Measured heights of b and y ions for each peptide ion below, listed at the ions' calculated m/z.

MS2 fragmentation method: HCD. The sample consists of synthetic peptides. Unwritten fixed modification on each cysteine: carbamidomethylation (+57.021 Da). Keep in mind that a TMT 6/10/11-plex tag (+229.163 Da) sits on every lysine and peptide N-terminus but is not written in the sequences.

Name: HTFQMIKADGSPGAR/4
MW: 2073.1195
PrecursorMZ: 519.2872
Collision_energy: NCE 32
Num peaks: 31
175.119 5 y_1
184.118 1 b_1++
200.619 7 y_4++
234.642 8 b_2++
244.135 1 y_5++
303.178 2 y_3
308.176 8 b_3++
363.207 5 y_9+++
367.229 17 b_1
372.206 76 b_4++
400.230 18 y_4
437.726 16 b_5++
448.934 14 b_7+++
468.277 26 b_2
472.613 2 b_8+++
487.262 4 y_5
494.268 1 b_6++
510.955 3 b_9+++
529.962 1 b_10+++
544.307 100 y_9++
600.849 58 y_10++
615.345 26 b_3
659.311 12 y_7
666.369 67 y_11++
672.897 2 b_7++
730.398 37 y_12++
743.404 13 b_4
765.929 1 b_9++
803.932 1 y_13++
837.956 1 b_11++
874.444 5 b_5

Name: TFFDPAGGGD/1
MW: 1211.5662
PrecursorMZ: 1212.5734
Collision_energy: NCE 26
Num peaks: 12
331.218 3 b_1
473.199 6 y_6
478.286 5 b_2
588.226 2 y_7
625.355 8 b_3
740.382 100 b_4
837.434 2 b_5
882.363 1 y_9
908.472 8 b_6
965.493 5 b_7
1022.514 5 b_8
1079.536 5 b_9

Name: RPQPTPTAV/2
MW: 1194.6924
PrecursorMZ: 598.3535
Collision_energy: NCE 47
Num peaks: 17
118.086 45 y_1
189.123 38 y_2
290.171 11 y_3
354.721 66 b_4++
386.271 100 b_1
387.224 38 y_4
405.245 79 b_5++
453.772 28 b_6++
483.324 77 b_2
488.271 4 y_5
504.295 30 b_7++
539.814 4 b_8++
585.324 6 y_6
611.383 51 b_3
708.435 11 b_4
809.483 23 b_5
1007.584 6 b_7